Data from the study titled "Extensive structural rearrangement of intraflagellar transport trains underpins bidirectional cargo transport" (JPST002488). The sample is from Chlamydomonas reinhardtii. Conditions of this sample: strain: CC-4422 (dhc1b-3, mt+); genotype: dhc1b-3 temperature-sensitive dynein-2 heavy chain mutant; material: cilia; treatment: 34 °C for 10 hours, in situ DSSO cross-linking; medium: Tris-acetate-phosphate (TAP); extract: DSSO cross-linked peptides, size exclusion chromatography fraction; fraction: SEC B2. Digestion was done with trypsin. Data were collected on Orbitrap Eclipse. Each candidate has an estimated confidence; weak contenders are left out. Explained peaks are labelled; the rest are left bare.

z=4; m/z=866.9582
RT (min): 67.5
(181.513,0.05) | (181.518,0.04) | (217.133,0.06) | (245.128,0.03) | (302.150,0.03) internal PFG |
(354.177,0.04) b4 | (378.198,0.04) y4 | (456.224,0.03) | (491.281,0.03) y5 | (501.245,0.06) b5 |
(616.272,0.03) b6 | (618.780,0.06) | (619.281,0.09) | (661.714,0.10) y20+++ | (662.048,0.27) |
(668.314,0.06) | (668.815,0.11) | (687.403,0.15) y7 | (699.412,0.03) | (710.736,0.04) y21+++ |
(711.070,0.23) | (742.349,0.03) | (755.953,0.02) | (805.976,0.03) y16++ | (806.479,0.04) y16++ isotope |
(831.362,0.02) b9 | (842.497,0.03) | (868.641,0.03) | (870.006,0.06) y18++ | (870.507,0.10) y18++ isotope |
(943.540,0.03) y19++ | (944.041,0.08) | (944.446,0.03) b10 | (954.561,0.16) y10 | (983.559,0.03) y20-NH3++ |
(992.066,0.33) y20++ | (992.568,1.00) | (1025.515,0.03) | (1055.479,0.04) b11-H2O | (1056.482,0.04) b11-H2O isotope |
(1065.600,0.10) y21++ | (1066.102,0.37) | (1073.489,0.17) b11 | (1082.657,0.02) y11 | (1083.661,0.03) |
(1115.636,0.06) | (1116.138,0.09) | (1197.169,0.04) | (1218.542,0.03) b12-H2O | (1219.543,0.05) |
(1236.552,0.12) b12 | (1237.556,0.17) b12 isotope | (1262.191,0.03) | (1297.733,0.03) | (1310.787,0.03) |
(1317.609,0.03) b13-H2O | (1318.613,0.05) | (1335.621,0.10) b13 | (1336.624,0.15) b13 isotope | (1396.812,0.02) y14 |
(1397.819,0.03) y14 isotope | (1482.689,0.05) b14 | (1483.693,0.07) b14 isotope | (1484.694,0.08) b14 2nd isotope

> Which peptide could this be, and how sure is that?
  GPQAFDGTGLEYVFPFGATLSVQKPAVPVLSSGK [firm]

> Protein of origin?
Intraflagellar transport protein component IFT52 (Q944U2), residues 164 to 197 (other genes whose proteins hold it: 1).

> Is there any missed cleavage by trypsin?
No, none.

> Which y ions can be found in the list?
y4, y5, y7, y10, y11, y14, y16, y18, y19, y20 and y21.